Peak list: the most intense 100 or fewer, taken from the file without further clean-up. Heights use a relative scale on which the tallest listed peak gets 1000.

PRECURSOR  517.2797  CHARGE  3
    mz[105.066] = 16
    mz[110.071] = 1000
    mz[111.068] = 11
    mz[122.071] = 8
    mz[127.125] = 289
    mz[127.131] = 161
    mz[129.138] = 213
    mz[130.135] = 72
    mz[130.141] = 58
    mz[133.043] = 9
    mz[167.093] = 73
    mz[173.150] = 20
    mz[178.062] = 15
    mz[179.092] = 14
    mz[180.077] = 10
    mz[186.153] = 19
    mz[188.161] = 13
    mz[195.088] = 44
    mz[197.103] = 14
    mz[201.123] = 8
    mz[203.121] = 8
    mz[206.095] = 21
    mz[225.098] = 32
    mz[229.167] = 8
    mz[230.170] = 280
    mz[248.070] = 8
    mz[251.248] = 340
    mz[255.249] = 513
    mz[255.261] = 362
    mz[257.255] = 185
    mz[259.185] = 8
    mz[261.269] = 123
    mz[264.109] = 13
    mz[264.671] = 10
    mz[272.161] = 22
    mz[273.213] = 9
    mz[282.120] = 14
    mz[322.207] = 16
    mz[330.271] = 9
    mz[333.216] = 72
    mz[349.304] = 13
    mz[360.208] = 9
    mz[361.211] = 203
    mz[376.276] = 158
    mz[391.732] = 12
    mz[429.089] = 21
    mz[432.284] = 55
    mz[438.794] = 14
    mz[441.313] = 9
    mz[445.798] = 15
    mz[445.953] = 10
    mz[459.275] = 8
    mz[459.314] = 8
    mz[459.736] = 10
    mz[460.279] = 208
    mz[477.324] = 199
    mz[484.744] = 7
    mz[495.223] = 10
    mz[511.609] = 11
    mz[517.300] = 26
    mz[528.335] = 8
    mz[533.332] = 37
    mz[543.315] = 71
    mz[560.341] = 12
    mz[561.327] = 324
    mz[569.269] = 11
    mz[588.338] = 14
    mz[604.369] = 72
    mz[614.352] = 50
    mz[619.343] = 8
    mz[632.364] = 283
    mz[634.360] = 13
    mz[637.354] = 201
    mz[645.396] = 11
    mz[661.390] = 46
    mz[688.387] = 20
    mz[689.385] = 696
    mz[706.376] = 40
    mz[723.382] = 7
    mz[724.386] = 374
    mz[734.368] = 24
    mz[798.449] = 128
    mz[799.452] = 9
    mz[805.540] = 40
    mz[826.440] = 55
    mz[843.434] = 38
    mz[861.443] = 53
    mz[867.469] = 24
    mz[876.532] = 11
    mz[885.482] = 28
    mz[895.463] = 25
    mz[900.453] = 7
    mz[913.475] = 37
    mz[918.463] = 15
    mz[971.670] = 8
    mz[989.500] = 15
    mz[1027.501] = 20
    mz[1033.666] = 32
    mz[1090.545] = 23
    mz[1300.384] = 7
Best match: [TMT6plex]-MVTAGHSC[Carbamidomethyl]TK[TMT6plex]
Posterior probability: 0.99
Not ruled out: none close
Modified residues: a TMT 6/10/11-plex tag on the N-terminus, carbamidomethylation on C8 and a TMT 6/10/11-plex tag on K10
Molecular formula: C59[13C]8H114N16[15N]2O19S2
Monoisotopic mass: 1548.8158 Da
Precursor mass error: +0.9 ppm
Bond coverage: 9 of 9
Precursor neutral mass: 1548.817 Da
Stretches of unproven order: none
Peak annotations:
immonium H 110.071
reporter ion 127.125
reporter ion 127.131
reporter ion 129.138
reporter ion 130.135
reporter ion 130.141
immonium C(cam) 133.043
internal GH-CO 167.093
internal GH 195.088
internal HS-CO 197.103
internal VT 201.123
internal HS 225.098
cleaved tag 230.170
internal SC[Carbamidomethyl] 248.070
internal GHS-H2O 264.109
internal VTA 272.161
internal GHS 282.120
a1 333.216
b1 361.211
y1 376.276
a2 432.284
y2-H2O 459.314
y6++ 459.736
b2 460.279
y2 477.324
a3 533.332
b3-H2O 543.315
b3 561.327
a4 604.369
b4-H2O 614.352
y3-H2O 619.343
b4 632.364
y3 637.354
a5 661.390
b5 689.385
y4-H2O 706.376
y4 724.386
a6 798.449
a6 isotope 799.452
b6 826.440
y5-H2O 843.434
y5 861.443
a7 885.482
b7-H2O 895.463
y6-H2O 900.453
b7 913.475
y6 918.463
y7 989.500
y8 1090.545

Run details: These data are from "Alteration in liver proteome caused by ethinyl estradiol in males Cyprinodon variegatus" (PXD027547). The sample originates from Cyprinodon variegatus. Sample conditions: run type: fraction series; material: liver; sex: male; TMT mix: 5 ethinyl estradiol 100 ng/L pools and 5 solvent control (DMSO) pools; time: 7 days exposure. Digestion of the proteins employed trypsin. Run on LTQ Orbitrap Elite.